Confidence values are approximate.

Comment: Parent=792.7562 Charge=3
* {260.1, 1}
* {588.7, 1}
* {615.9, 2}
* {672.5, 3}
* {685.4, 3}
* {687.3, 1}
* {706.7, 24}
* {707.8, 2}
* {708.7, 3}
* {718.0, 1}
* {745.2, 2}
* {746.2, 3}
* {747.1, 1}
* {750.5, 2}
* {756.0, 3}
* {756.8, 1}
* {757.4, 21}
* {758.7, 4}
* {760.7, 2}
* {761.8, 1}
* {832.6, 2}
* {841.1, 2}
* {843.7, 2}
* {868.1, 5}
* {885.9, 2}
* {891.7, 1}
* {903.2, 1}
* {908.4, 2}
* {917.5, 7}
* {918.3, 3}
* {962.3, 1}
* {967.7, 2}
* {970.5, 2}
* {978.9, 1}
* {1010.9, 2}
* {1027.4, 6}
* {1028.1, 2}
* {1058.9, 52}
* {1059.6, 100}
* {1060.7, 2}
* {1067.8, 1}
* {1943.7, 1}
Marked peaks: 708.7 = y13²⁺, 758.7 = y14²⁺ +T, 868.1 = y16²⁺ +AF, 917.5 = y17²⁺ +V, 1010.9 = y19²⁺ +SV, 1058.9 = y20²⁺ +P, 706.7 = y20³⁺, 260.1 = b2 +[Carbamidomethyl]-TT, 757.4 = y7-NH3, 908.4 = y17-H2O²⁺, 685.4 = a7
Possible peptides: {"[Carbamidomethyl]-TTPSVVAFTADGERLVGM[Oxidation]PAKR": 0.35}

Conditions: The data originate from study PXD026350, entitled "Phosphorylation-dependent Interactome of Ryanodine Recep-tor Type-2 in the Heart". The sample material stems from Mus musculus. Experimental condition: material: heart ventricle lysate. Proteins were cut into peptides with trypsin. The mass spectrometer used was LTQ Orbitrap Discovery, with CID as the fragmentation method. MS2 resolution: low (0.5 m/z tolerance).